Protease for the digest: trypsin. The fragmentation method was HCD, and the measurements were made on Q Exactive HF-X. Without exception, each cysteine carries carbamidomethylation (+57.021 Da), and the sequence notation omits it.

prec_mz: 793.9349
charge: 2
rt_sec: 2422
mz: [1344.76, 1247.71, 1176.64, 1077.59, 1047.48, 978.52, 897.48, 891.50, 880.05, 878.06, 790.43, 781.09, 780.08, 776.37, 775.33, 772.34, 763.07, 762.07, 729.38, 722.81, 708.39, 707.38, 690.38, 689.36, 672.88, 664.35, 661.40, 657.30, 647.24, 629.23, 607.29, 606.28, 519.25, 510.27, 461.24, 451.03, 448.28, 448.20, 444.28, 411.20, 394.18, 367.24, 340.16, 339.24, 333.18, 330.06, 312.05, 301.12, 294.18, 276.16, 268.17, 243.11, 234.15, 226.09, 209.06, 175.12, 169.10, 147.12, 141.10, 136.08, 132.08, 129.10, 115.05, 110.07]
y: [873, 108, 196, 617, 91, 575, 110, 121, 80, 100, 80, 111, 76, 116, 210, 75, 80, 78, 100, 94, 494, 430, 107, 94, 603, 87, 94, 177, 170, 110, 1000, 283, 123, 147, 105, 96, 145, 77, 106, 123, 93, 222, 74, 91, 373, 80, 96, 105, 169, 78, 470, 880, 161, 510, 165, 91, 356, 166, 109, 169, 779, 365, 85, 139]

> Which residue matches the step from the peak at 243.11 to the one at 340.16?
A gap of 97.05 fits proline (P), residue mass 97.05.

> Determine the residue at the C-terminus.
That is lysine (K).

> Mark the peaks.
y1 +K 147.12
y2 +S 234.15
y4 +TL 448.28
y6 +NV 661.40
y7 +E 790.43
y8 +T 891.50
y9 +S 978.52
y10 +V 1077.59
y12 +AV 1247.71
y13 +P 1344.76
y13^2 672.88
b2 +NQ 243.11
b3 +P 340.16
b4 +A 411.20
b5 +V 510.27
y1-H2O 129.10
b2-NH3 226.09
b4-NH3 394.18
int(PAV) 268.17
int(PAVV) 367.24

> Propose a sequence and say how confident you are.
NQPAVVSTENVTLSK (very strong)

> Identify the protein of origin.
Copper ABC transporter permease (CNY62_04030, A0A1D2LZ09, Brochothrix thermosphacta), residues 638 to 652 (shared; other genes: 1).

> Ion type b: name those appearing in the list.
b2, b3, b4 and b5.

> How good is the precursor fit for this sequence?
Calculated m/z: 793.9229; error: +15.2 ppm.